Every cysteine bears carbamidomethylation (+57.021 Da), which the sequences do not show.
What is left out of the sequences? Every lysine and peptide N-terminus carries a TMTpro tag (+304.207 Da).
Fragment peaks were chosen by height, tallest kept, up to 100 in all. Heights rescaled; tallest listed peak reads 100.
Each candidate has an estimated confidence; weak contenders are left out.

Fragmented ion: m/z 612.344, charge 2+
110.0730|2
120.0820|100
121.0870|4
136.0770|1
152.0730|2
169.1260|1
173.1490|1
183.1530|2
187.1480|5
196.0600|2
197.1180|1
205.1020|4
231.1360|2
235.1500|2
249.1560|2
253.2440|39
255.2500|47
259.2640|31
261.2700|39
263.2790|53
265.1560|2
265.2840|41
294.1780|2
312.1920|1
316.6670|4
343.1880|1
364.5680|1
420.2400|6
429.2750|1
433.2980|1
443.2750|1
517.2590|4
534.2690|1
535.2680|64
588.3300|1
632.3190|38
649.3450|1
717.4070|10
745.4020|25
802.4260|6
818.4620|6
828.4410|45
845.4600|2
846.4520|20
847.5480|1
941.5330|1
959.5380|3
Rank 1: DDPLTLFV
Match confidence: 98%
Modifications: only the fixed ones | Share of listed intensity explained: 53% | Bond coverage: 6 of 7 | Precursor neutral mass: 1222.673 Da | Specificity: one end was not made by the enzyme | Stretches of unproven order: F7-V8
Fragment ions: immonium F at 120.0820 | b2 at 535.2680 | b5-H2O at 828.4410 | b3 at 632.3190 | b4 at 745.4020 | b5 at 846.4520 | a4 at 717.4070 | b1 at 420.2400 | a5 at 818.4620 | immonium F isotope at 121.0870 | b2-H2O at 517.2590 | b6 at 959.5380 | y2 at 265.1560 | int PLT at 312.1920 | b6-H2O at 941.5330

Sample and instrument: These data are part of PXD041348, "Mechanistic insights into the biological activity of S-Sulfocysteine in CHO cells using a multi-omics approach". Sample: Cricetulus griseus. Experimental condition: run type: fraction series; strain: CHO-K1 GS; material: cells; extract: tryptic peptides, high pH reversed-phase fraction; fraction: fraction 2. The proteins had been digested by trypsin. Analysis was carried out on timsTOF Pro.